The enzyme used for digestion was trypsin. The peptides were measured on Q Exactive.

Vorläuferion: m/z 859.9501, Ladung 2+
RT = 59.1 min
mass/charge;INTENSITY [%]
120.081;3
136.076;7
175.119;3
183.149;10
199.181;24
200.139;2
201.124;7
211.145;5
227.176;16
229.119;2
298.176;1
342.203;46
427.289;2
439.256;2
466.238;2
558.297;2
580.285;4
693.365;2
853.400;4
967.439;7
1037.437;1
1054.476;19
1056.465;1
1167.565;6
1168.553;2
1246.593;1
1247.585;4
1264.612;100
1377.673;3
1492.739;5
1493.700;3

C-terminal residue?
Arginine (R)

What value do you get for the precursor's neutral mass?
1717.886 Da, where the mass equals 2 times (m/z − 1.00728).

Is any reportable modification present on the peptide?
Yes, the peptide carries carbamidomethylation on C9.

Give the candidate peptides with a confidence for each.
1. IIDIPLSNC(+57.02)INSGFR	99%

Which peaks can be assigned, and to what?
imm F: 120.08
y1: 175.12
IP-CO internal: 183.15
a2: 199.18
LS internal: 201.12
IP internal: 211.15
b2: 227.18
ID internal: 229.12
PLS internal: 298.18
b3: 342.20
IDIP internal: 439.26
y4: 466.24
y5: 580.29
y6: 693.37
y7: 853.40
y8: 967.44
y9-NH3: 1037.44
y9: 1054.48
y10: 1167.57
y11-H2O: 1246.59
y11-NH3: 1247.59
y11: 1264.61
y13: 1492.74

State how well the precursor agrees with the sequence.
Calculation gives m/z 859.9483, hence an error of +2.0 ppm.

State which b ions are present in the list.
b2 and b3.

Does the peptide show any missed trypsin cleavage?
None present.

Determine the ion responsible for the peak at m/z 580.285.
The ion observed at m/z 580.285 is y5. It represents the last 5 residues (NSGFR), charge 1+.